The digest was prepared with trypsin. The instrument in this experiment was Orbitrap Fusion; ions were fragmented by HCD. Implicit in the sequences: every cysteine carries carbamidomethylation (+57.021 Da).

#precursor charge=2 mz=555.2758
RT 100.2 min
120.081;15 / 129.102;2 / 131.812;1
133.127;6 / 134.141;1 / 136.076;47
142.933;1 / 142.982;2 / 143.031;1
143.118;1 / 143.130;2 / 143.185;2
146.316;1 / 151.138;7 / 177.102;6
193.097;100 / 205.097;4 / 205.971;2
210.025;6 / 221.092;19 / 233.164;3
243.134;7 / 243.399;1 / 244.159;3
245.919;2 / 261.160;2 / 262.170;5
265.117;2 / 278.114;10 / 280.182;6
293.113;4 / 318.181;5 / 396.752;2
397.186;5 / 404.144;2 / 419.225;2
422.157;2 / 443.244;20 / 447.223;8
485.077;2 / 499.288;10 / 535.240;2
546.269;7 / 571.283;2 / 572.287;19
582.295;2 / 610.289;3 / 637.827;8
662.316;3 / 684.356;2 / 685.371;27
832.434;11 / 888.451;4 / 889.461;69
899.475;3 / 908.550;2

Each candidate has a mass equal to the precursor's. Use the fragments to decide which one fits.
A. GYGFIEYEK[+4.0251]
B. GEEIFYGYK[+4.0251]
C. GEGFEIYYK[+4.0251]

A

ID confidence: 99%
Explained peaks:
151.14 y1
280.18 y2
443.24 y3
572.29 y4
685.37 y5
832.43 y6
889.46 y7
221.09 b2
278.11 b3
133.13 y1-H2O
262.17 y2-H2O
193.10 a2
546.27 p-H2O^2
177.10 internal-GF-CO
205.10 internal-GF
233.16 internal-FI-CO
243.13 internal-IE
261.16 internal-FI
265.12 internal-EY-CO
293.11 internal-EY
318.18 internal-GFI
404.14 internal-EYE-H2O
422.16 internal-EYE
447.22 internal-GFIE
535.24 internal-IEYE
120.08 F immonium
136.08 Y immonium